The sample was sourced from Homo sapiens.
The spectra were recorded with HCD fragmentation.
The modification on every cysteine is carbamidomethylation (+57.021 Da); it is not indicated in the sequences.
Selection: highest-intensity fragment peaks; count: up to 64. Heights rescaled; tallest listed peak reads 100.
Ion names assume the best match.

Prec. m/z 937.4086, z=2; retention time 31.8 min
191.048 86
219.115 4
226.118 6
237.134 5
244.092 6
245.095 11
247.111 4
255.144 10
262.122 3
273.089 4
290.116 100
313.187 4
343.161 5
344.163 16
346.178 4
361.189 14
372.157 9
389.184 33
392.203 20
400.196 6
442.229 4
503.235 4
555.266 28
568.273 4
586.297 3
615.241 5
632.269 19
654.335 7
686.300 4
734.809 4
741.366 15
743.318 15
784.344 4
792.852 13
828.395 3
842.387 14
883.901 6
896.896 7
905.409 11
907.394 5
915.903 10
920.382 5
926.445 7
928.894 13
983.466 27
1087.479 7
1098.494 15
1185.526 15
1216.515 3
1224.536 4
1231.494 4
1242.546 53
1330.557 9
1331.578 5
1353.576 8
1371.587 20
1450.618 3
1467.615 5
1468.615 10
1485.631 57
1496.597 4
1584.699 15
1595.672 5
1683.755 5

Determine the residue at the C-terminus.
The residue is histidine (H).

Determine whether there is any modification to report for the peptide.
Yes, the peptide bears carbamylation on the N-terminus and oxidation on M1.

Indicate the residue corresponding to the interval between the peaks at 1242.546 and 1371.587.
Peak-to-peak difference 129.041; matches glutamate (E), residue mass 129.043.

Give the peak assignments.
* 191.048 = b1+
* 226.118 = b2-CH4SO+
* 237.134 = y2-H2O+
* 244.092 = internal-NE
* 255.144 = y2+
* 262.122 = a2+
* 290.116 = b2+
* 313.187 = internal-VVN
* 343.161 = internal-VNE
* 361.189 = a3+
* 389.184 = b3+
* 392.203 = y3+
* 400.196 = internal-VYH
* 442.229 = internal-VVNE
* 555.266 = y4+
* 568.273 = b5-CH4SO+
* 615.241 = b5-NH3+
* 632.269 = b5+
* 654.335 = y5+
* 686.300 = y13++
* 734.809 = y14-NH3++
* 741.366 = y6+
* 743.318 = y14++
* 784.344 = y15-NH3++
* 792.852 = y15++
* 842.387 = y16++
* 905.409 = prec-CH4SO++
* 926.445 = y8+
* 928.894 = prec-NH3++
* 983.466 = y9+
* 1098.494 = y10+
* 1185.526 = y11+
* 1224.536 = y12-H2O+
* 1242.546 = y12+
* 1353.576 = y13-H2O+
* 1371.587 = y13+
* 1467.615 = y14-H2O+
* 1468.615 = y14-NH3+
* 1485.631 = y14+
* 1584.699 = y15+
* 1683.755 = y16+

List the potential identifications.
(carb)-M(ox)VVNEGSDGGQSVYHVH
Chance of being right: 0.99

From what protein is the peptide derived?
Adenosine 5'-monophosphoramidase HINT1 (HINT1, P49773), residues 96 to 112.

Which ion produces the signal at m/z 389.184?
The peak at m/z 389.184 is the ion b3+, which here means the first 3 residues (MVV), charge 1+.

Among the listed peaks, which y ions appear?
y2, y3, y4, y5, y6, y8, y9, y10, y11, y12, y13, y14, y15 and y16.

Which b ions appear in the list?
b1, b2, b3 and b5.